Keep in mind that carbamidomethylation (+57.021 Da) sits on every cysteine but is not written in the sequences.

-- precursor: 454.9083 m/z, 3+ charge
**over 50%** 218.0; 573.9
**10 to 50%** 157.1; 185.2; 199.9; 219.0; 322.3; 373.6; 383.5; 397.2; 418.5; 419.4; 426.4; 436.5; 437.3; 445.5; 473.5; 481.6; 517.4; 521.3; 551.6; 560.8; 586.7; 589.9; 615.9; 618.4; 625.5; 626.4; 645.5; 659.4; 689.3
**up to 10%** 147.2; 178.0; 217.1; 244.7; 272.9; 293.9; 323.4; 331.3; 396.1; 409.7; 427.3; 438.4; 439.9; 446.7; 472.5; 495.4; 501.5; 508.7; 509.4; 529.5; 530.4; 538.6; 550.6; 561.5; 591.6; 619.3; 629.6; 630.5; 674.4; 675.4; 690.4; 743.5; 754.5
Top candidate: LAHNTHATVAEAK, probability 99%
Monoisotopic mass: 1361.7052 Da | Share of listed intensity explained: 41% | Protein match: Transaldolase (tal2, A0ABM5R7T3) | Residues: 114-126 | Species: Streptomyces lividans
Fragment assignments:
ion	m/z
y_1	147.2
y_2	218.0
y_5	517.4
y_6	618.4
y_7	689.3
y_10++	521.3
y_11++	589.9
y_12++	625.5
b_2	185.2
b_3	322.3
b_4	436.5
b_6	674.4
b_7++	373.6
b_9++	473.5
y_6 iso1	619.3
y_7 iso1	690.4

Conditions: This sample is of Streptomyces lividans TK24 origin. The sample: strain: TK24; material: culture supernatant (secretome); medium: minimal medium; time: late-log exponential phase; method: in-solution digestion. Proteins were subjected to digestion with trypsin. Peptide fragmentation: CID. MS2 resolution: low (0.5 m/z tolerance).